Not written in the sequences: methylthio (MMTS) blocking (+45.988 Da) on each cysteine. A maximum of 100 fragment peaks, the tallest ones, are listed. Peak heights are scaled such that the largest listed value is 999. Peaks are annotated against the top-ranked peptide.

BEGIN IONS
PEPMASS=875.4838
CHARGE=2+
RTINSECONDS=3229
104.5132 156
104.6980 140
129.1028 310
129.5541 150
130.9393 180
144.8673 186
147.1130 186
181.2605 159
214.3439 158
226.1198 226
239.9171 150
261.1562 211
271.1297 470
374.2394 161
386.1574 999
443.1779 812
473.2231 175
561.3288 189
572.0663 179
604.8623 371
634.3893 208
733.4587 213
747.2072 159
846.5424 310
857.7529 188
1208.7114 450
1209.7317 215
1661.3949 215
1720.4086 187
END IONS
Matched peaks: {"147.1130": "y1 +K", "261.1562": "y3 +GG", "374.2394": "y4 +L", "634.3893": "y6 +LF", "733.4587": "y7 +V", "846.5424": "y8 +L", "1208.7114": "y11 +PQH", "604.8623": "y11 2+", "271.1297": "b2 +(+27.99)-IE", "386.1574": "b3 +D", "443.1779": "b4 +G", "129.1028": "y1-H2O", "226.1198": "int(PQ)"}
Hits:
* (+27.99)-IEDGVPQHLVLFLGGK | 90%
Elemental formula: C81H128N20O23
Bonds covered: 10 of 15
Protein's organism: Mus musculus
Precursor neutral mass: 1748.953 Da

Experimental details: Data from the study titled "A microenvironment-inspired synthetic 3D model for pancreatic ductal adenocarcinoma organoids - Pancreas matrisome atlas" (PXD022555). Sample origin: Mus musculus. Experimental condition: strain: C57BL/6; material: pancreas; health: normal; extract: extracellular matrix proteins. Proteolysis was carried out with trypsin. Data were collected on Q Exactive HF-X.